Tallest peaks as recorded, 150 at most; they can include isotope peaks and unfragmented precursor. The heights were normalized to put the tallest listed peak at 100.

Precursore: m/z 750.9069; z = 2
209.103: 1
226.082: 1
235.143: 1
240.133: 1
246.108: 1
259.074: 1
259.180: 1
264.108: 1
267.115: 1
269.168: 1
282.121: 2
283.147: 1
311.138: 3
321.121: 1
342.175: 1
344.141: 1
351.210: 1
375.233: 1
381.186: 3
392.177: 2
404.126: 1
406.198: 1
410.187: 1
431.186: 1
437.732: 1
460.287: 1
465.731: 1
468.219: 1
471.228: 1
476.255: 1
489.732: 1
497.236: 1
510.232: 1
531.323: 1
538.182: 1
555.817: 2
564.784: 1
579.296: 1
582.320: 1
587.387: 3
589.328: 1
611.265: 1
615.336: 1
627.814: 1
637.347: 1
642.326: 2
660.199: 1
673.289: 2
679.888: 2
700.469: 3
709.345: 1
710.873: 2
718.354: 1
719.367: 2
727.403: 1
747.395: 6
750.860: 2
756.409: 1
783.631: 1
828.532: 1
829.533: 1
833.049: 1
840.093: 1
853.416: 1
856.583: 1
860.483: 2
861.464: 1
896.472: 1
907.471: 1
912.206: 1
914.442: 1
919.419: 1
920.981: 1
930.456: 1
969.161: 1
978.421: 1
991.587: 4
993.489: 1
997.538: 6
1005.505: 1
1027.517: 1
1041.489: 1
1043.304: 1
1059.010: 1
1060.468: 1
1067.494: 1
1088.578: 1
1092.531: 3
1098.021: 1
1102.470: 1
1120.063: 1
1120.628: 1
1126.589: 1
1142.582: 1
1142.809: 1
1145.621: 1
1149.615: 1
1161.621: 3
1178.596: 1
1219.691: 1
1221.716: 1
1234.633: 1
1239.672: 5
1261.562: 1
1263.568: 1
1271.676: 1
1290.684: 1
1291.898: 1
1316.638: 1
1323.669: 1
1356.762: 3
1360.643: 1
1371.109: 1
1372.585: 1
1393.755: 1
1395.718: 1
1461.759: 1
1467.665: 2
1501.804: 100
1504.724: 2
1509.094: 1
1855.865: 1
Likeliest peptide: SGHVEYQILVVTR - fairly high, 90%
PTMs: none; Elemental formula: C67H109N19O20; Calculated monoisotopic mass: 1499.8096 Da; Error: -6.9 ppm; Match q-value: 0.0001; Source protein: HCLS1-binding protein 3 (Hs1bp3, Q3TC93); Residues: 36-48; Order taken from the database: S1-G2, V11-R13
Identified fragments: 375.233 y3+, 587.387 y5+, 700.469 y6+, 828.532 y7+, 991.587 y8+, 1120.628 y9+, 1219.691 y10+, 1356.762 y11+, 282.121 b3+, 381.186 b4+, 510.232 b5+, 673.289 b6+, 914.442 b8+, 1027.517 b9+, 1126.589 b10+, 264.108 b3-H2O+, 392.177 b7-H2O++

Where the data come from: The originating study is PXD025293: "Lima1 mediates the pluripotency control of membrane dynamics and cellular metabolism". Biological source: Mus musculus. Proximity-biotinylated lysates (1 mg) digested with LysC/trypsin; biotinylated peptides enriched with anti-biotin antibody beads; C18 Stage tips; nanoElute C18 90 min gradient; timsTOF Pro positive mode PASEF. Sample details: treatment: proximity-dependent biotinylation of Lima1 interactors; extract: anti-biotin antibody enrichment of biotinylated peptides. Digestion enzyme: trypsin. Instrument | timsTOF Pro. Peaks come from MaxQuant's processed lists, in which most multiply charged fragments are given as 1+.